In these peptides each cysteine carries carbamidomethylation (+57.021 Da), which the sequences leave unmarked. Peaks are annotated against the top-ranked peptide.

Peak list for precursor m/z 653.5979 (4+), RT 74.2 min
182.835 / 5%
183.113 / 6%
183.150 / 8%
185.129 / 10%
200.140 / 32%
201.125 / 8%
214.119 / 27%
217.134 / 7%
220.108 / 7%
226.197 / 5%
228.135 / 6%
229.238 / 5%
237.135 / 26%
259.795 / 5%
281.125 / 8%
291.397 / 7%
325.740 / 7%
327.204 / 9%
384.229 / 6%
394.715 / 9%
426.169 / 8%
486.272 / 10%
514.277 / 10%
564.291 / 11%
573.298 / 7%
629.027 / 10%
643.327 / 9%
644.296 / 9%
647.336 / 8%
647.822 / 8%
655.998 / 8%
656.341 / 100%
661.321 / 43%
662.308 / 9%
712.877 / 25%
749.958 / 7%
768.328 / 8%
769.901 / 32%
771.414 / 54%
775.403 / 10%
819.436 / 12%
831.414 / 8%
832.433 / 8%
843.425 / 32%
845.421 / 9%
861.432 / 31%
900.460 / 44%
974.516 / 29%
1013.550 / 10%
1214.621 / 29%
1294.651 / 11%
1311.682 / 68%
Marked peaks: 514.277 (y4); 643.327 (y5); 771.414 (y6); 900.460 (y7); 1013.550 (y8); 564.291 (y9^2+); 1214.621 (y10); 1311.682 (y11); 656.341 (y11^2+); 712.877 (y12^2+); 769.901 (y13^2+); 819.436 (y14^2+); 661.321 (b6); 861.432 (b8); 974.516 (b9); 1294.651 (y11-NH3); 647.336 (y11-H2O^2+); 647.822 (y11-NH3^2+); 644.296 (b6-NH3); 843.425 (b8-H2O); 183.113 (int LS-H2O); 185.129 (int AL); 200.140 (int NL-CO); 201.125 (int LS); 214.119 (int VN); 228.135 (int NL); 327.204 (int IVN); 486.272 (int PFGAL)
Best candidate: KCPFGALSIVNLPSNLEKETTHR
Estimated probability: 99%
Also possible: none close
PTMs: only the fixed ones
Elemental formula: C114H187N33O35S
Theoretical neutral mass: 2610.3588 Da
Matched intensity: 78%
Cleavages seen: 13 of 22
Protein match: ATP-binding cassette sub-family E member 1 (ABCE1, P61221)
Protein's organism: Homo sapiens

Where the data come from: Sample species: Homo sapiens. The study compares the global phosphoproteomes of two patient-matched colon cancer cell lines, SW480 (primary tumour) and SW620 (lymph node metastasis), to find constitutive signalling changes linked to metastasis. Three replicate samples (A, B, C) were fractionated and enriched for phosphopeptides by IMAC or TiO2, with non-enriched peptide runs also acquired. Sample conditions: material: cultured colon cancer cells; method: Q Exactive LC-MS/MS. Proteins were proteolysed with trypsin. Precursor fragmentation: HCD.